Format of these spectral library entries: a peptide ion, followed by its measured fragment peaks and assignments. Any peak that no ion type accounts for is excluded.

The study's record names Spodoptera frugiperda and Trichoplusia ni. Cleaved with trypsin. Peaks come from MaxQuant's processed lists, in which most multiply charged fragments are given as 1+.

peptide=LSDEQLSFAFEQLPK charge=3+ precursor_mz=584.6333
120.081 100 imm. F
147.113 8 y1+
173.129 10 a2+
191.119 6 internal FA-CO
201.123 8 b2+
219.113 9 internal FA
226.155 6 y2-H2O+
240.099 13 internal EQ-H2O
244.166 56 y2+
258.107 9 internal EQ
357.253 7 y3+
373.135 10 internal DEQ
405.178 28 internal FEQ
460.172 8 internal SDEQ
485.312 9 y4+
486.219 6 internal DEQL
573.256 42 b5+
614.353 37 y5+
755.367 17 b7-H2O+
761.419 87 y6+
832.452 69 y7+
920.434 9 b8+
979.533 22 y8+
1066.557 18 y9+
Estimated probability: 99%

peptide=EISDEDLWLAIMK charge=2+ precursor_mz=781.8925
129.102 8 y1-H2O+
147.113 9 y1+
203.067 7 internal SD
215.139 100 a2+
225.123 16 b2-H2O+
243.134 13 b2+
278.153 25 y2+
312.156 11 b3-H2O+
332.108 4 internal SDE
360.103 4 internal DED
371.210 9 internal WLA
391.238 11 y3+
427.183 4 b4-H2O+
447.137 18 internal SDED
462.275 33 y4+
484.295 4 internal LWLA
575.361 28 y5+
671.259 8 b6-H2O+
761.438 37 y6+
874.529 18 y7+
989.551 26 y8+
1118.599 17 y9+
1320.652 63 y11+
Estimated probability: 99%

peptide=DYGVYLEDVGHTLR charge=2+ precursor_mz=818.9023
136.076 14 imm. Y
175.119 3 y1+
251.102 25 a2+
279.097 24 b2+
336.119 48 b3+
407.194 12 a4+
435.185 5 b4+
583.329 21 y5+
601.807 5 y10++
682.404 25 y6+
797.425 17 y7+
926.464 49 y8+
1039.563 34 y9+
1185.585 4 y10-NH3+
1202.614 100 y10+
1358.709 9 y12+
Estimated probability: 99%

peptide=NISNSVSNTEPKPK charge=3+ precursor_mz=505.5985
129.103 11 y1-H2O+
200.140 100 a2+
202.082 26 internal SN
226.155 29 y2-H2O+
228.135 17 b2+
244.165 38 y2+
271.105 21 internal SNS-H2O
289.114 16 internal SNS
469.313 54 y4+
699.406 11 y6+
813.444 15 y7+
882.462 7 y8-H2O+
883.462 14 y8-NH3+
900.480 100 y8+
999.546 25 y9+
1086.583 25 y10+
1287.661 30 y12+
Estimated probability: 99%